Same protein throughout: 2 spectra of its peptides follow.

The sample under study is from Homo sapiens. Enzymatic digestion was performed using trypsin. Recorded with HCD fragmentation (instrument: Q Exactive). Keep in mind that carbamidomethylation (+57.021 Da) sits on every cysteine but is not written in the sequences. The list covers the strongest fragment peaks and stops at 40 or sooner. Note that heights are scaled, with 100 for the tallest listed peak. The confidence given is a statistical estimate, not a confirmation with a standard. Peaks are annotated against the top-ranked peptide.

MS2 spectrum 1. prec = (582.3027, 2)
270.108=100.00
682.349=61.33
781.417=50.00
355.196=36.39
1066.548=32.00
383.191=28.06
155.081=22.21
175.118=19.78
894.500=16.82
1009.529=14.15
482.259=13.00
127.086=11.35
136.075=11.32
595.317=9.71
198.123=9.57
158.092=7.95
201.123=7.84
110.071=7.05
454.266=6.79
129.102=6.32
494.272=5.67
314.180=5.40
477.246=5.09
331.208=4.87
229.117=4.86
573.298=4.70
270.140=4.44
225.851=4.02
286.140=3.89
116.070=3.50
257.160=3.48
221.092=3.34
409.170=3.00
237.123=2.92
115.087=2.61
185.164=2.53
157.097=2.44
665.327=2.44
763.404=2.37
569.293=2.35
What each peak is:
* 175.118 = y(1) +R
* 331.208 = y(3) +GV
* 494.272 = y(4) +Y
* 595.317 = y(5) +T
* 682.349 = y(6) +S
* 781.417 = y(7) +V
* 894.500 = y(8) +I
* 1009.529 = y(9) +D
* 1066.548 = y(10) +G
* 155.081 = b(2) +PG
* 270.108 = b(3) +D
* 383.191 = b(4) +I
* 482.259 = b(5) +V
* 569.293 = b(6) +S
* 158.092 = y(1)-NH3
* 257.160 = y(2)-NH3
* 314.180 = y(3)-NH3
* 477.246 = y(4)-NH3
* 665.327 = y(6)-NH3
* 763.404 = y(7)-H2O
* 127.086 = a(2)
* 355.196 = a(4)
* 454.266 = a(5)
* 573.298 = precursor-H2O++
* 129.102 = internal GV-CO
* 157.097 = internal GV
* 201.123 = internal DI-CO
* 221.092 = internal YG
* 229.117 = internal DI
* 286.140 = internal GDI
* 409.170 = internal STYG
* 136.075 = Imm-Y
Call: PGDIVSTYGVR, probability 99%

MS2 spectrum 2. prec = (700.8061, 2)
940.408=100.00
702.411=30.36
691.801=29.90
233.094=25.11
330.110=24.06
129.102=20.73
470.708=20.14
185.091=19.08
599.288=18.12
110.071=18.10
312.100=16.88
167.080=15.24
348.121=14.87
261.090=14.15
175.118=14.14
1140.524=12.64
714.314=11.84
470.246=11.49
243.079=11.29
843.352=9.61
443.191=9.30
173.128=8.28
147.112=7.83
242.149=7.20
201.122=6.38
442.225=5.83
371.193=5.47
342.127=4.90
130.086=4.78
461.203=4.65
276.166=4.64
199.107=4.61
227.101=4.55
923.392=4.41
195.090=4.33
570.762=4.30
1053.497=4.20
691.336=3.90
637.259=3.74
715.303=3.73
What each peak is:
* 175.118 = y(1) +R
* 276.166 = y(2) +T
* 470.246 = y(4) +GH
* 599.288 = y(5) +E
* 714.314 = y(6) +D
* 843.352 = y(7) +E
* 940.408 = y(8) +P
* 470.708 = y(8)++
* 1053.497 = y(9) +L
* 1140.524 = y(10) +S
* 570.762 = y(10)++
* 261.090 = b(2) +EM
* 348.121 = b(3) +S
* 461.203 = b(4) +L
* 243.079 = b(2)-H2O
* 330.110 = b(3)-H2O
* 443.191 = b(4)-H2O
* 233.094 = a(2)
* 691.801 = precursor-H2O++
* 173.128 = internal SL-CO
* 199.107 = internal PE-CO
* 201.122 = internal SL
* 227.101 = internal PE
* 342.127 = internal PED
* 110.071 = Imm-H
Call: EMSLPEDEGHTR, probability 99%

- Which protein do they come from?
  Bromodomain-containing protein 7 (BRD7, Q9NPI1).

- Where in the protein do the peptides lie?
  EMSLPEDEGHTR (480-491), PGDIVSTYGVR (602-612).

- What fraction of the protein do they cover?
  In residues: 23 of 651, or 4%.